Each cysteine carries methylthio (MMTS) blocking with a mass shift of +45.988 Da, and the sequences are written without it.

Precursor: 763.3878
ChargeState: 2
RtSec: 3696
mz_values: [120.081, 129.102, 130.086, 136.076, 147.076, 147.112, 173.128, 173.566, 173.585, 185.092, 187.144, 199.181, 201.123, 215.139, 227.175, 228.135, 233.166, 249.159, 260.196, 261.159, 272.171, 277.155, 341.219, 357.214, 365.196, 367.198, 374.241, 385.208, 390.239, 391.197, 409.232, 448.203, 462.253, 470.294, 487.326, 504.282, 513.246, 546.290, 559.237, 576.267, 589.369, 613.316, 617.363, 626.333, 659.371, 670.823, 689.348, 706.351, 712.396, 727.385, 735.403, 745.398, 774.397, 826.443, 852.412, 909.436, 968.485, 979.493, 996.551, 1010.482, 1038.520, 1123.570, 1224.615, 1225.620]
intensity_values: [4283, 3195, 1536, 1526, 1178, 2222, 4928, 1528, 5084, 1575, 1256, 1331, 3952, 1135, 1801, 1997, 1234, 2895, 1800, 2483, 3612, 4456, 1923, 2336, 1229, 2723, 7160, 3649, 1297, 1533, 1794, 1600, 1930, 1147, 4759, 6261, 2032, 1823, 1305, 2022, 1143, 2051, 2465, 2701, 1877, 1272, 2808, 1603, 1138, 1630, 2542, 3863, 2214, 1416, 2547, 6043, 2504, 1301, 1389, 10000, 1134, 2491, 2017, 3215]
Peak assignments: y1 147.112, y4 448.203, y5 576.267, y6 689.348, y7 852.412, y8 909.436, y9 1010.482, y10 1123.570, y11 1224.615, b2 201.123, y1-H2O 129.102, y1-NH3 130.086, y5-NH3 559.237, b4-H2O 385.208, a2 173.128, imm(Y) 136.076
Putative peptide: SLTTITGYLQEDGK, 0.99
Modifications: none; Theoretical neutral mass: 1524.7672 Da; Mass error: -4.0 ppm; Cleavages seen: 10 of 13; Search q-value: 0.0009; Precursor neutral mass: 1524.761 Da; Peptide ends: one end was not made by the enzyme; Stretches of unproven order: S1-L2, E11-G13

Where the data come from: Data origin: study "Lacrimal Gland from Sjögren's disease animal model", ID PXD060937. The sample is from Mus musculus. Recorded for this sample: material: lacrimal gland; strain: BALB/c; health: healthy control; time: 38 weeks of age; extract: urea lysate, S-Trap tryptic digest. Digestion enzyme: trypsin. Acquisition details: instrument Orbitrap Fusion ETD, fragmentation HCD.